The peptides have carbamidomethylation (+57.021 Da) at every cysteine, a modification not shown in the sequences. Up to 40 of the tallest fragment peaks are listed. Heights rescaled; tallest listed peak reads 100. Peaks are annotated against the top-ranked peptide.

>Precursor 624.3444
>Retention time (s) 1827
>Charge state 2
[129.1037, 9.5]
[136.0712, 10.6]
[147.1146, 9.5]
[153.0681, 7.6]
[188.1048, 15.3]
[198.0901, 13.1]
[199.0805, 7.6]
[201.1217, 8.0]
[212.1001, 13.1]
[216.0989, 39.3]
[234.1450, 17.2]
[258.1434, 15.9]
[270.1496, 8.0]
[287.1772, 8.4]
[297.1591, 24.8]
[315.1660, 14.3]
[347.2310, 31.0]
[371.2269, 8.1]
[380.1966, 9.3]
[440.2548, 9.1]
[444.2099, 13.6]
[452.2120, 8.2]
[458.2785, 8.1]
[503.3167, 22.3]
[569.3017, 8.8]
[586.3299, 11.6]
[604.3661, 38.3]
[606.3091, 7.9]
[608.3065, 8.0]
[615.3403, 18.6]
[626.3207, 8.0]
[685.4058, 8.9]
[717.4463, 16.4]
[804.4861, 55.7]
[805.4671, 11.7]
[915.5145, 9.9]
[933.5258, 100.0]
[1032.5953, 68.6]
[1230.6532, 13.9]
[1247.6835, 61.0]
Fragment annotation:
933.5258	y9
1032.5953	y10
1247.6835	prec
804.4861	y8
216.0989	b2
604.3661	y6
347.2310	y3
297.1591	b3-H2O
503.3167	y5
615.3403	prec-H2O²⁺
234.1450	y2
717.4463	y7
258.1434	int TGV
188.1048	a2
315.1660	b3
444.2099	b4
198.0901	b2-H2O
915.5145	y9-H2O
129.1037	y1-H2O
147.1146	y1
371.2269	int ITGV
201.1217	int TV
626.3207	b6-H2O
ID: NTVESITGVISK (0.99)
PTMs: none; Bond coverage: 9 of 11; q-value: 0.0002; Neutral mass: 1246.674 Da; Order not shown by the fragments: N1-T2, G8-V9

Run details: Digestion enzyme: trypsin. Instrument used: TripleTOF 5600.